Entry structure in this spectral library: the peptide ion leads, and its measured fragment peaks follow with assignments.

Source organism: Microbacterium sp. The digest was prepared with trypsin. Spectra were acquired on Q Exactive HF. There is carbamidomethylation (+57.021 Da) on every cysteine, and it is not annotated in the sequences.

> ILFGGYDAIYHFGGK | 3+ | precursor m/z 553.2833
120.081: 100% <imm(F)>
129.102: 13% <y1-H2O>
130.086: 5% <y1-NH3>
136.076: 54% <imm(Y)>
147.113: 6% <y1>
175.119: 8%
177.103: 7% <int. FG-CO>
187.144: 6%
193.098: 6% <int. GY-CO>
199.180: 97% <a2>
205.097: 19% <int. FG>
221.092: 4% <int. GY>
227.175: 29% <b2>
233.165: 14%
261.157: 12% <y3>
262.117: 22% <int. FGG>
278.113: 4% <int. GGY>
288.203: 6%
301.129: 5% <int. YH>
302.521: 6%
336.121: 4% <int. GYD>
397.187: 6%
408.222: 24% <y4>
545.283: 21% <y5>
665.302: 6%
708.342: 39% <y6>
709.357: 4%
821.428: 12% <y7>
892.467: 15% <y8>
1007.495: 21% <y9>
1284.593: 6% <y12>
Match probability: 99%

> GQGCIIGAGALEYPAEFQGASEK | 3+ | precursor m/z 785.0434
169.062: 5% <b2-NH3>
169.097: 22% <int. PA>
175.120: 5%
186.087: 15% <b2>
197.129: 3%
201.087: 2% <int. AE>
215.139: 4% <int. LE-CO>
218.059: 6% <int. GC>
226.083: 2% <b3-NH3>
229.129: 2%
233.130: 3% <int. YP-CO>
240.134: 5%
242.150: 4% <int. IGA>
243.108: 4% <b3>
243.134: 14% <int. LE>
247.108: 2%
254.150: 3%
257.124: 7% <int. QGA>
258.148: 3% <y2-H2O>
260.135: 2%
261.124: 2% <int. YP>
265.119: 4%
270.145: 3%
272.171: 8%
274.122: 2% <int. CI>
298.139: 20% <int. PAE>
299.173: 3% <int. IGAG>
325.186: 2%
327.131: 1%
331.144: 8% <int. GCI>
342.213: 4%
343.142: 2%
346.118: 2% <int. QGC>
361.150: 2%
363.189: 13% <y3>
370.209: 8%
371.196: 3% <int. GALE>
403.141: 5% <b4>
408.187: 4%
414.179: 2%
417.216: 1%
434.224: 4% <y4>
444.231: 2% <int. GCII>
445.208: 5% <int. PAEF>
471.197: 2%
471.264: 2%
483.292: 2%
488.234: 1%
491.246: 24% <y5>
499.263: 6%
516.221: 6% <b5>
532.256: 7% <y10(2+)>
538.304: 2%
573.265: 5% <int. PAEFQ>
584.288: 4%
601.307: 7%
602.279: 8% <y6-NH3>
611.293: 2% <b6-H2O>
612.287: 4% <b6-NH3>
619.304: 10% <y6>
629.307: 8% <b6>
630.301: 4%
644.295: 2%
662.313: 2%
700.345: 2%
701.329: 5%
739.357: 3% <b8-H2O>
740.341: 3% <b8-NH3>
757.363: 5% <b8>
766.374: 26% <y7>
796.383: 2% <b9-H2O>
814.393: 5% <b9>
857.431: 3% <a10>
867.410: 7% <b10-H2O>
877.400: 4% <y8-H2O>
885.425: 17% <b10>
895.417: 21% <y8>
917.394: 3%
923.452: 2%
942.469: 2%
966.453: 28% <y9>
980.493: 3% <b11-H2O>
998.506: 5% <b11>
1014.473: 3%
1037.491: 3%
1038.475: 6%
1045.496: 6% <y10-H2O>
1063.507: 100% <y10>
1109.537: 5% <b12-H2O>
1127.554: 14% <b12>
1138.546: 3%
1209.585: 3%
1226.569: 16% <y11>
1272.613: 2% <b13-H2O>
1273.601: 2% <b13-NH3>
1290.618: 2% <b13>
1291.612: 4%
1328.658: 2%
1337.608: 2% <y12-H2O>
1355.610: 7% <y12>
Match probability: 99%

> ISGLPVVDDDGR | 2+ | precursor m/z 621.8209
86.097: 83% <imm(L/I)>
101.072: 3%
110.071: 2%
129.103: 8%
130.087: 2%
136.076: 8%
143.118: 11%
147.113: 2%
158.093: 2% <y1-NH3>
169.134: 17% <int. PV-CO>
171.150: 2%
173.128: 12% <a2>
175.119: 6% <y1>
183.114: 6% <b2-H2O>
197.129: 14% <int. PV>
201.124: 18% <b2>
221.093: 2%
230.151: 7% <a3>
232.140: 25% <y2>
240.135: 62% <b3-H2O>
246.181: 2%
258.145: 42% <b3>
296.199: 3% <int. PVV>
343.234: 28% <a4>
347.168: 10% <y3>
371.229: 2% <b4>
462.196: 8% <y4>
472.275: 3%
538.313: 2%
577.224: 7% <y5>
651.398: 3%
676.291: 20% <y6>
764.477: 2%
775.358: 9% <y7>
866.512: 6%
872.413: 100% <y8>
1042.519: 8% <y10>
1129.547: 7% <y11>
Match probability: 99%